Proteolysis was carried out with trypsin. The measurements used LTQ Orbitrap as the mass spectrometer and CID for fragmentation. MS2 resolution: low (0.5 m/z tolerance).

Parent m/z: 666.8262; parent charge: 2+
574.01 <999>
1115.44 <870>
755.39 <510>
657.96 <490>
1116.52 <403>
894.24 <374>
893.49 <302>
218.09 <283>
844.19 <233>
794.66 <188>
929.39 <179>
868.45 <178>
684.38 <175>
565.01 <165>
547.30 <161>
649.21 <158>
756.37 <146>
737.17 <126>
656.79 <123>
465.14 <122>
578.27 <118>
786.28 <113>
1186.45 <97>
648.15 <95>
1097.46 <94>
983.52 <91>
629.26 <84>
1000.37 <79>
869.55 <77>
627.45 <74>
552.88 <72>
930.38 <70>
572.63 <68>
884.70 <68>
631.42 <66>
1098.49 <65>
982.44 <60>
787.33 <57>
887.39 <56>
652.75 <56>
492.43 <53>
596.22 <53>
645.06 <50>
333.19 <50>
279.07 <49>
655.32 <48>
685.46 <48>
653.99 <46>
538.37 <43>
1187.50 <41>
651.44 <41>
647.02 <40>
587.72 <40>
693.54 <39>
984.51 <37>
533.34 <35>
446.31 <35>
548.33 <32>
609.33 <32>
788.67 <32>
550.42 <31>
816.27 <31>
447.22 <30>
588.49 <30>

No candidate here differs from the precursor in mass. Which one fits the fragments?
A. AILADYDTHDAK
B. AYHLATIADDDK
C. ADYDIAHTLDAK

(C)

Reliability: 99%
Marked peaks: 218.09 is y2; 333.19 is y3; 446.31 is y4; 465.14 is b4; 492.43 is y9++; 547.30 is y5; 548.33 is y5 isotope; 574.01 is y10++; 578.27 is b5; 649.21 is b6; 657.96 is precursor-H2O++; 684.38 is y6; 685.46 is y6 isotope; 755.39 is y7; 756.37 is y7 isotope; 786.28 is b7; 787.33 is b7 isotope; 868.45 is y8; 869.55 is y8 isotope; 887.39 is b8; 982.44 is b9-H2O; 983.52 is y9; 984.51 is y9 isotope; 1000.37 is b9; 1097.46 is b10-H2O; 1098.49 is b10-H2O isotope; 1115.44 is b10; 1116.52 is b10 isotope; 1186.45 is b11; 1187.50 is b11 isotope